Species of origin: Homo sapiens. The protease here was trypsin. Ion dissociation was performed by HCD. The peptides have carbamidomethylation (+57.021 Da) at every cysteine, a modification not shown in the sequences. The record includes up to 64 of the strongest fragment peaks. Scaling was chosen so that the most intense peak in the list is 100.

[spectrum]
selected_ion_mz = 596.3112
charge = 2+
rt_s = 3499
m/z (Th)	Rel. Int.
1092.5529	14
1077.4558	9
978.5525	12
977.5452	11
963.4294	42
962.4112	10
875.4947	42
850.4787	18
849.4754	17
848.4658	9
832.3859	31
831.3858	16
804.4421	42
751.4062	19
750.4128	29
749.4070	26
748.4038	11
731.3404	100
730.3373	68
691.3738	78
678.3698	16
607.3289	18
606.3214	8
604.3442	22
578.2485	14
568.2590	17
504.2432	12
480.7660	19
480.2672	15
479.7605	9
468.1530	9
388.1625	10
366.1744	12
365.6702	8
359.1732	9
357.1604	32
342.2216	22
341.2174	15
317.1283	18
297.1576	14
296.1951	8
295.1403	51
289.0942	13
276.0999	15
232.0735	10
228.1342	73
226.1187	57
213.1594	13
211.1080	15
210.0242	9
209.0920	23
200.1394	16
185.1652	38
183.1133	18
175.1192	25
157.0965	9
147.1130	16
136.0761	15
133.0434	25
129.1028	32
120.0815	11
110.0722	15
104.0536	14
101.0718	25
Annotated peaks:
101.0718 → Q immonium
129.1028 → a2
133.0434 → C(cam) immonium
157.0965 → b2
175.1192 → y1
289.0942 → internal GCA
317.1283 → b3
388.1625 → b4
604.3442 → y5
691.3738 → y6
804.4421 → y7
875.4947 → y8
1092.5529 → y10
Best hit: VGCALSSTIQR (prob. 99%)
Modified residues: only the fixed ones
Calculated monoisotopic mass: 1190.6078 Da
Mass error: +0.1 ppm
Matched intensity: 24%
Organism: Homo sapiens
Specificity: one end was not made by the enzyme
Order not fixed by the main ion series: S7-Q10